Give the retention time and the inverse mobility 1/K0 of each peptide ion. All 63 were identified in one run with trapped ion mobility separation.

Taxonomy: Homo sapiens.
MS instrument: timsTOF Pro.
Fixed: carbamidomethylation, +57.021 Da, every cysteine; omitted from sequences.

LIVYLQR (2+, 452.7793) RT 48.0 min; 1/K0 = 0.792
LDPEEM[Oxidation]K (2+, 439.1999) RT 16.3 min; 1/K0 = 0.775
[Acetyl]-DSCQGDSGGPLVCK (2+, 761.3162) RT 33.8 min; 1/K0 = 0.989
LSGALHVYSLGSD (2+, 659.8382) RT 56.8 min; 1/K0 = 0.958
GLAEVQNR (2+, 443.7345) RT 20.0 min; 1/K0 = 0.787
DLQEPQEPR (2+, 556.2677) RT 29.4 min; 1/K0 = 0.892
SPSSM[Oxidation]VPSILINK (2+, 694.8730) RT 54.6 min; 1/K0 = 0.967
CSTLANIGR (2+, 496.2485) RT 30.8 min; 1/K0 = 0.808
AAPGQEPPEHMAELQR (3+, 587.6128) RT 34.3 min; 1/K0 = 0.827
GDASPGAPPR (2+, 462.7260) RT 15.3 min; 1/K0 = 0.775
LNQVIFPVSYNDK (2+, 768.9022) RT 63.6 min; 1/K0 = 1.051
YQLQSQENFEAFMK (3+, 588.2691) RT 46.2 min; 1/K0 = 0.875
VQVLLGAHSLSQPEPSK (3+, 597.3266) RT 47.1 min; 1/K0 = 0.899
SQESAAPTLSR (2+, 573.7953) RT 24.6 min; 1/K0 = 0.875
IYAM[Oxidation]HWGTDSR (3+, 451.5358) RT 29.2 min; 1/K0 = 0.775
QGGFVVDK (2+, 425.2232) RT 26.8 min; 1/K0 = 0.769
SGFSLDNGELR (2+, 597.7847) RT 50.0 min; 1/K0 = 0.893
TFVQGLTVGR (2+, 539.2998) RT 49.6 min; 1/K0 = 0.887
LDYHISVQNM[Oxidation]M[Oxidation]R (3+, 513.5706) RT 37.9 min; 1/K0 = 0.770
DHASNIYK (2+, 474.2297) RT 4.8 min; 1/K0 = 0.805
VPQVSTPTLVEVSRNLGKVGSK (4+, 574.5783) RT 61.9 min; 1/K0 = 0.840
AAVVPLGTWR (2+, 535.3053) RT 57.7 min; 1/K0 = 0.863
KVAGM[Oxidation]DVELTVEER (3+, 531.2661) RT 38.4 min; 1/K0 = 0.794
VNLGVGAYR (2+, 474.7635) RT 39.7 min; 1/K0 = 0.819
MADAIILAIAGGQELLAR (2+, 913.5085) RT 104.3 min; 1/K0 = 1.149
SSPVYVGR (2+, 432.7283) RT 24.3 min; 1/K0 = 0.771
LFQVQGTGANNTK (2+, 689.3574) RT 34.4 min; 1/K0 = 0.947
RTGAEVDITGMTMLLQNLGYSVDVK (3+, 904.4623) RT 102.5 min; 1/K0 = 0.990
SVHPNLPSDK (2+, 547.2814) RT 22.1 min; 1/K0 = 0.870
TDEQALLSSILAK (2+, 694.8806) RT 77.9 min; 1/K0 = 0.969
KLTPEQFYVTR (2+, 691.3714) RT 44.0 min; 1/K0 = 0.971
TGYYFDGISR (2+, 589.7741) RT 50.2 min; 1/K0 = 0.867
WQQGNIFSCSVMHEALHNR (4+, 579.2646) RT 58.4 min; 1/K0 = 0.850
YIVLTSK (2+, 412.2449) RT 33.7 min; 1/K0 = 0.775
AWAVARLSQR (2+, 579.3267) RT 36.1 min; 1/K0 = 0.925
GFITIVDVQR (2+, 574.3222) RT 64.2 min; 1/K0 = 0.896
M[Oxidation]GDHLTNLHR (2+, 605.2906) RT 15.8 min; 1/K0 = 0.897
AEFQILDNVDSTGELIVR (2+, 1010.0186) RT 86.3 min; 1/K0 = 1.172
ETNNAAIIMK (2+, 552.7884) RT 33.4 min; 1/K0 = 0.899
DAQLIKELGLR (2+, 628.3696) RT 61.1 min; 1/K0 = 0.956
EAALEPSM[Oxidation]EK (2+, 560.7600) RT 21.7 min; 1/K0 = 0.862
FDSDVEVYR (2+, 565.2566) RT 42.2 min; 1/K0 = 0.878
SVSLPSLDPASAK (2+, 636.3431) RT 56.5 min; 1/K0 = 0.920
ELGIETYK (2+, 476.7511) RT 39.4 min; 1/K0 = 0.840
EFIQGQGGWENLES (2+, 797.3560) RT 68.8 min; 1/K0 = 1.025
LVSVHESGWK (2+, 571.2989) RT 31.2 min; 1/K0 = 0.888
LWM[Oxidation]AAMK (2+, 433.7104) RT 36.3 min; 1/K0 = 0.770
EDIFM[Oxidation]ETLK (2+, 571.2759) RT 55.5 min; 1/K0 = 0.879
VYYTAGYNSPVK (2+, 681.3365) RT 40.8 min; 1/K0 = 0.950
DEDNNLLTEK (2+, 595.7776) RT 35.9 min; 1/K0 = 0.901
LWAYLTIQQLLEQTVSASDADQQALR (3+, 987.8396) RT 109.6 min; 1/K0 = 1.170
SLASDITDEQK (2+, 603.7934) RT 36.9 min; 1/K0 = 0.904
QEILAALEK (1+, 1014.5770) RT 52.1 min; 1/K0 = 1.118
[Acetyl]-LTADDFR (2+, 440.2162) RT 33.1 min; 1/K0 = 0.810
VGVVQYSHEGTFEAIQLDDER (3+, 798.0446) RT 61.8 min; 1/K0 = 0.930
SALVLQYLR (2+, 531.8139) RT 64.9 min; 1/K0 = 0.875
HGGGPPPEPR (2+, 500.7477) RT 3.8 min; 1/K0 = 0.808
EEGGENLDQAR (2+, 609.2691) RT 20.7 min; 1/K0 = 0.868
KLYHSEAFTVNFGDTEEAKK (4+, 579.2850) RT 42.7 min; 1/K0 = 0.892
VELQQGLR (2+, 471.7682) RT 32.0 min; 1/K0 = 0.837
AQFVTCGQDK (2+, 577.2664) RT 23.4 min; 1/K0 = 0.892
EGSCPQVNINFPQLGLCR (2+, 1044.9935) RT 77.9 min; 1/K0 = 1.183
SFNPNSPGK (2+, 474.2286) RT 19.3 min; 1/K0 = 0.795